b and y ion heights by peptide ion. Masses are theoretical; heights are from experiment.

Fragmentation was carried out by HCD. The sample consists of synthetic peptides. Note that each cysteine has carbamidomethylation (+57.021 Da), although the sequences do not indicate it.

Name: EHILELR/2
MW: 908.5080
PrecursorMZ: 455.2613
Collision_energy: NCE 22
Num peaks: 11
175.119 6 y1
267.109 56 b2
288.203 34 y2
380.193 25 b3
390.740 31 y6^2+
417.246 27 y3
493.277 4 b4
530.330 69 y4
622.320 10 b5
643.414 100 y5
735.404 1 b6

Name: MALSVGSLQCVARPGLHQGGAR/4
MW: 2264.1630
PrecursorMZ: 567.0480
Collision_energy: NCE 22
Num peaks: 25
175.119 1 y1
203.085 28 b2
316.169 15 b3
403.201 6 b4
488.258 2 y5
502.269 4 b5
502.928 3 y14^3+
524.792 1 y10^2+
540.623 7 y15^3+
559.291 1 b6
560.310 5 y11^2+
569.634 14 y16^3+
588.641 100 y17^3+
609.844 1 y12^2+
621.664 38 y18^3+
646.323 1 b7
650.674 64 y19^3+
688.369 47 y20^3+
689.860 8 y13^2+
712.048 14 y21^3+
753.889 5 y14^2+
810.431 2 y15^2+
882.458 8 y17^2+
892.475 1 y9
975.508 1 y19^2+

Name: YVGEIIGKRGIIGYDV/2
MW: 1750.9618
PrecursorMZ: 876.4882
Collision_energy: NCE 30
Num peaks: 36
118.086 3 y1
233.113 33 y2
263.139 87 b2
320.160 37 b3
396.177 7 y3
449.203 100 b4
453.198 7 y4
537.309 5 b10^2+
539.306 2 y10^2+
562.287 41 b5
566.282 18 y5
593.851 14 b11^2+
595.848 7 y11^2+
650.393 22 b12^2+
652.390 17 y12^2+
675.371 13 b6
678.904 6 b13^2+
716.912 9 y13^2+
732.393 2 b7
745.422 69 y14^2+
760.435 14 b14^2+
794.956 23 y15^2+
817.949 86 b15^2+
892.489 22 y8
1016.589 9 b9
1020.584 15 y9
1073.610 15 b10
1077.605 88 y10
1186.694 26 b11
1190.689 70 y11
1299.778 11 b12
1303.773 28 y12
1356.800 5 b13
1432.816 4 y13
1489.837 39 y14
1519.863 2 b14

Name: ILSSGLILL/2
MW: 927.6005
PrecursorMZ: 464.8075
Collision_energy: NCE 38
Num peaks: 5
132.102 100 y1
245.186 20 y2
458.261 12 b5
571.345 20 b6
684.429 20 b7